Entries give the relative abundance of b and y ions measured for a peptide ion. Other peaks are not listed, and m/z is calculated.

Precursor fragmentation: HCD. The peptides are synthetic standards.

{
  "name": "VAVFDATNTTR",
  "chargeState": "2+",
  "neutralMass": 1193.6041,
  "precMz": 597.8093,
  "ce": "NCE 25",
  "peak_mz": [925.4374, 171.1128, 778.3690, 270.1812, 512.7565, 592.3049, 663.3420, 1024.5059, 491.2572, 463.2223, 175.1190, 532.2766, 548.2751, 1095.5430, 818.4043, 417.2496, 603.3137, 377.2143],
  "intensity": [999, 772, 722, 618, 422, 360, 333, 314, 213, 164, 141, 102, 83, 82, 47, 46, 44, 39],
  "annotation": ["y8", "b2", "y7", "b3", "y9++", "y5", "y6", "y9", "y4", "y8++", "y1", "b5", "y10++", "y10", "b8", "b4", "b6", "y3"]
}

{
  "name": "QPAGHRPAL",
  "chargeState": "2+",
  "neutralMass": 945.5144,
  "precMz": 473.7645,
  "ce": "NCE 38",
  "peak_mz": [721.4104, 408.2172, 650.3733, 456.2929, 297.1795, 593.3518, 300.1918, 325.6903, 409.7352, 818.4631, 226.1186],
  "intensity": [999, 449, 361, 325, 221, 221, 204, 128, 109, 104, 63],
  "annotation": ["y7", "b8++", "y6", "y4", "y5++", "y5", "y3", "y6++", "y8++", "y8", "b2"]
}

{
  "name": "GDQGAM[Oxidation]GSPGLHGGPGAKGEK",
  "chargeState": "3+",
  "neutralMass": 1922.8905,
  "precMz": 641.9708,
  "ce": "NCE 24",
  "peak_mz": [812.3990, 748.3698, 674.8521, 783.8883, 602.8253, 301.1143, 646.3413, 429.1729, 576.2083, 173.0557, 358.1357, 800.4261, 876.4283, 720.2617, 469.2462, 333.1768, 554.2989, 633.2297, 686.3832, 889.3997, 937.4850, 743.4046, 1204.6433, 400.7167, 562.7431, 147.1128, 591.2538],
  "intensity": [999, 673, 616, 333, 328, 148, 113, 104, 97, 88, 82, 44, 40, 38, 38, 24, 15, 15, 14, 12, 11, 11, 10, 9, 9, 8, 5],
  "annotation": ["y18++", "y16++", "y15++", "y17++", "y13++", "b3", "y14++", "b5", "b6", "b2", "b4", "y9", "y19++", "b8", "y10++", "y3", "y12++", "b7", "y7", "b20++", "y10", "y8", "y13", "y9++", "b12++", "y1", "b13++"]
}